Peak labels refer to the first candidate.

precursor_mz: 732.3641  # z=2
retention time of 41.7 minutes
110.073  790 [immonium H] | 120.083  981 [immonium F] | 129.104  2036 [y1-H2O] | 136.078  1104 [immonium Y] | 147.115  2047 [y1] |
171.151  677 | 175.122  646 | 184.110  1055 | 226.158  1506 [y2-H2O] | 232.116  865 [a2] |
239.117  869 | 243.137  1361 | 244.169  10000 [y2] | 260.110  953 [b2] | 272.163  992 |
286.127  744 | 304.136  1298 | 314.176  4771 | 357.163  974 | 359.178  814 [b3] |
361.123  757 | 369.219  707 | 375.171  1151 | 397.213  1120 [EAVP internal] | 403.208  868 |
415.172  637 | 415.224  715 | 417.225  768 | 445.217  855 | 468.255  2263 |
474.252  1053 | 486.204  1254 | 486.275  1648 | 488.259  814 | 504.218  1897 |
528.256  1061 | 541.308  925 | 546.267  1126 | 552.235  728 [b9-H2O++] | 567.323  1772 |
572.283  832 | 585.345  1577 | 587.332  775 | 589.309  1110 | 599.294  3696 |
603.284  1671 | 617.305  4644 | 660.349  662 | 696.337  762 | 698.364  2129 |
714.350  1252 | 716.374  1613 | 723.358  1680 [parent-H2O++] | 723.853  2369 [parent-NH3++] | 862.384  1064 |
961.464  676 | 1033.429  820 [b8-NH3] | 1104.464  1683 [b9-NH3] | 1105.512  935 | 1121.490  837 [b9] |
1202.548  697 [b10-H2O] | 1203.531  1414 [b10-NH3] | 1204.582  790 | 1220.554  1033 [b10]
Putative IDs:
- QMVFDHYEAVPK - medium, 75%
Neutral mass: 1462.714 Da

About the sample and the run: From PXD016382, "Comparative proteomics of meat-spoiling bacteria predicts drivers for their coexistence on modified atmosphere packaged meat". The sample: material: bacterial cells; medium: meat simulation medium; time: exponential growth phase. The protease used was trypsin. Acquisition details: instrument Q Exactive HF-X, fragmentation HCD.